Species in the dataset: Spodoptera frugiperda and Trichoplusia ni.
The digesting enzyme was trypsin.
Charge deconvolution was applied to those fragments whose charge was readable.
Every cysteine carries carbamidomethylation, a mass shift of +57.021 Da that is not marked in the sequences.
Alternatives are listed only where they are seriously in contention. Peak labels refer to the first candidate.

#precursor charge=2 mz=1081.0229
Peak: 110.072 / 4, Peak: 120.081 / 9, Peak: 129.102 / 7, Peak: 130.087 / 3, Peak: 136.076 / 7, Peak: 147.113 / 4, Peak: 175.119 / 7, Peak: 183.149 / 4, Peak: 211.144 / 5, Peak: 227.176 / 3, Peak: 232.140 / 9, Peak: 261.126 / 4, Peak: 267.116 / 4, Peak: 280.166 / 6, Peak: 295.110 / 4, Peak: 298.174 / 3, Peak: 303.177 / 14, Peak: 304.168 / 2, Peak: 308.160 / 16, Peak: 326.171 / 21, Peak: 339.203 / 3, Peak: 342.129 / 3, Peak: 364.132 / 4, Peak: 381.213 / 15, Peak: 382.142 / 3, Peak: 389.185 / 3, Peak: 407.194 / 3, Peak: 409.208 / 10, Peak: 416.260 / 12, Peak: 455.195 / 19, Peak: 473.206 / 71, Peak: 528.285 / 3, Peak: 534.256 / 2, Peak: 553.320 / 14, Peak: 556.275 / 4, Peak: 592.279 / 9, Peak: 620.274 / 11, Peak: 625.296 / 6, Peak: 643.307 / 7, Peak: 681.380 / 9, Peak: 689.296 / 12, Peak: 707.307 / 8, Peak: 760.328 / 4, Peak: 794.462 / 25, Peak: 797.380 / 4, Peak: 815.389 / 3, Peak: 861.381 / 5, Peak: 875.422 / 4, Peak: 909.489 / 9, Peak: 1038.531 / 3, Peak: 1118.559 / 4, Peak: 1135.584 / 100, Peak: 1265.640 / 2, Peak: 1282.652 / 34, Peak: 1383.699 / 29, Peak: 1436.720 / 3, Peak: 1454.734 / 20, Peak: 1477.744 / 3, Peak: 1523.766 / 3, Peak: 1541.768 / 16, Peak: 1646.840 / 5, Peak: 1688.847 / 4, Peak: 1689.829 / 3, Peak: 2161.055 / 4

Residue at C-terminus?
That is arginine (R).

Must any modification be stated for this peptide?
Yes. Reportable: cyclisation to pyroglutamate on the N-terminus and oxidation on M4.

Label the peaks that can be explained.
{"y1": 175.119, "y2": 232.140, "y3": 303.177, "y4": 416.260, "y5": 553.320, "y6": 681.380, "y7": 794.462, "y8": 909.489, "y9": 1038.531, "y10": 1135.584, "y11": 1282.652, "y12": 1383.699, "y13": 1454.734, "y14": 1541.768, "y15": 1688.847, "b3": 326.171, "b4": 473.206, "b5": 620.274, "b6": 707.307, "y10-NH3": 1118.559, "y13-H2O": 1436.720, "y14-H2O": 1523.766, "b3-H2O": 308.160, "b4-CH4SO": 409.208, "b4-H2O": 455.195, "b5-CH4SO": 556.275, "b6-CH4SO": 643.307, "b6-H2O": 689.296, "b7-H2O": 760.328, "b8-CH4SO": 815.389, "b8-H2O": 861.381, "a3": 298.174, "a5": 592.279, "int LM[Oxidation]": 261.126, "int M[Oxidation]F-CO": 267.116, "int M[Oxidation]F": 295.110, "int PED": 342.129, "int M[Oxidation]FS-H2O": 364.132, "int M[Oxidation]FS": 382.142, "int FSAT": 407.194, "H immonium": 110.072, "F immonium": 120.081}

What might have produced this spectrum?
{"[Gln->pyro-Glu]-QTLM[Oxidation]FSATFPEDIQHLAGR": 0.99}